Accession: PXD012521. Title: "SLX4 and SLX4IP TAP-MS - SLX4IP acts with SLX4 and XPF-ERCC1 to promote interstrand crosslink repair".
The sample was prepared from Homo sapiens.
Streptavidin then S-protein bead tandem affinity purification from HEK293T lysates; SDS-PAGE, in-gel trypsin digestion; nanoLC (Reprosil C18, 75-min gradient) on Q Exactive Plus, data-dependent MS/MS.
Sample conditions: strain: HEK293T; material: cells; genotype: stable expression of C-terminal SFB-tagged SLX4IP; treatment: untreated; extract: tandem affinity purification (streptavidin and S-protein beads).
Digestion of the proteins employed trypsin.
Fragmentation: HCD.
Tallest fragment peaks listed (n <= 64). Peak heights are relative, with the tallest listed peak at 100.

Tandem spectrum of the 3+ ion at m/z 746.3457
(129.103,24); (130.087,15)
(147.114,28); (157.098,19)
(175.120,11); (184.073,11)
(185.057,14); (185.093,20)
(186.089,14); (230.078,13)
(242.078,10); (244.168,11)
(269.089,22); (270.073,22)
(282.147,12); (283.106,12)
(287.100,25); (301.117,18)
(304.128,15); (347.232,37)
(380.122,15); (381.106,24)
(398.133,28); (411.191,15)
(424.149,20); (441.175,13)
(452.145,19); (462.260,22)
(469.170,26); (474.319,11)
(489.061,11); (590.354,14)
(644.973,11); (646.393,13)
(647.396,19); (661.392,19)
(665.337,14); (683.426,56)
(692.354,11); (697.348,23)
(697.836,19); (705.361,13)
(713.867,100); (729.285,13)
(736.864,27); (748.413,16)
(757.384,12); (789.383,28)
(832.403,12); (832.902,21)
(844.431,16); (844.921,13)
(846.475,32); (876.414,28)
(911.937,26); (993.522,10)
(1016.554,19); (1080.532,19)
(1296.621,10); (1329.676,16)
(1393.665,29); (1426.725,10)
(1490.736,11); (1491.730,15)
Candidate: NDGQASSSPPSESM(+15.99)GQAKDSIK
Confidence in the match: very strong
Calculated monoisotopic mass: 2235.9914 Da | Intensity explained: 59% | Backbone bonds with an ion: 17 of 21 | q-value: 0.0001 | Precursor neutral mass: 2236.015 Da | Residues whose order the peaks leave open: N1-D2, S11-E12, G15-Q16, S20-I21
Annotated peaks: y1-H2O = 129.10; y1-NH3 = 130.09; y1 = 147.11; SP-CO internal = 157.10; SP internal = 185.09; GQ internal = 186.09; b2 = 230.08; b3-H2O = 269.09; b3-NH3 = 270.07; SPP internal = 282.15; b3 = 287.10; DGQ internal = 301.12; y3 = 347.23; b4-NH3 = 398.13; PPSE internal = 411.19; y4 = 462.26; b5-NH3 = 469.17; y5 = 590.35; y6 = 661.39; y13-CH4SO²⁺ = 665.34; y13²⁺ = 697.35; b8-H2O = 729.29; y14-H2O²⁺ = 736.86; y15-CH4SO²⁺ = 757.38; y15²⁺ = 789.38; y16²⁺ = 832.90; y8 = 846.48; y17²⁺ = 876.41; y18²⁺ = 911.94; y9 = 993.52; y10 = 1080.53; y12 = 1296.62; y13-CH4SO = 1329.68; y13 = 1393.67; y14-CH4SO = 1426.73; y14 = 1490.74; y14+i = 1491.73